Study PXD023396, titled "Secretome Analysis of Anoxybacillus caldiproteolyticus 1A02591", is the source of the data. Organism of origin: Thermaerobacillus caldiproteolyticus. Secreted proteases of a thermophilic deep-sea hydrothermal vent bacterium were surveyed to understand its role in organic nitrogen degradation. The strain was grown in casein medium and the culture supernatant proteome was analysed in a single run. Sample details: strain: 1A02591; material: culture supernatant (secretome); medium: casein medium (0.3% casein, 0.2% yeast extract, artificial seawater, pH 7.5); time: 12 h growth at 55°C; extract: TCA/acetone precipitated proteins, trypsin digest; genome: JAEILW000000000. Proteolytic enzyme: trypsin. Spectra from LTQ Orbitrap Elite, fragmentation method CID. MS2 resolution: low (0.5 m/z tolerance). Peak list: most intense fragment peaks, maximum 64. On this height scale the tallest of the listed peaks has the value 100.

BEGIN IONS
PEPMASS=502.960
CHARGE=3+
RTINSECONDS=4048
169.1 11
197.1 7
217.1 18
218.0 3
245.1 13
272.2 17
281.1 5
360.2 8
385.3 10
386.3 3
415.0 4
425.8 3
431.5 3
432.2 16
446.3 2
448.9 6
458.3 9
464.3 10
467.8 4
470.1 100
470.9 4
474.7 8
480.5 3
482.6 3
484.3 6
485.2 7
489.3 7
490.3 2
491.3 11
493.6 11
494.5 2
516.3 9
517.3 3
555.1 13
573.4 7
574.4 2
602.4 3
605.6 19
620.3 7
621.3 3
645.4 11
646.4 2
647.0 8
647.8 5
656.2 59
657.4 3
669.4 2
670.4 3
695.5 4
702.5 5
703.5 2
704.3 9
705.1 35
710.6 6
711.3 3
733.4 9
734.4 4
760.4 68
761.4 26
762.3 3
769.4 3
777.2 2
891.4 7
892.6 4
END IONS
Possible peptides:
1. VPTTVIGHEATILR | 0.99
Calculated monoisotopic mass: 1505.8566 Da
Intensity explained: 38%
Backbone bonds with an ion: 7 of 13
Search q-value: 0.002
Source protein: 2-keto-4-pentenoate hydratase/2-oxohepta-3-ene-1,7-dioic acid hydratase in catechol pathway (HNR31_001631, A0A7V9Z6K0)
Protein positions: 122-135
Assigned peaks: 169.1 a2, 197.1 b2, 448.9 y8^2, 467.8 b9^2, 470.1 y13^3, 484.3 y4-H2O, 555.1 y10^2, 573.4 y5, 574.4 y5 isotope, 605.6 y11^2, 656.2 y12^2, 702.5 y6, 703.5 y6 isotope, 704.3 y13^2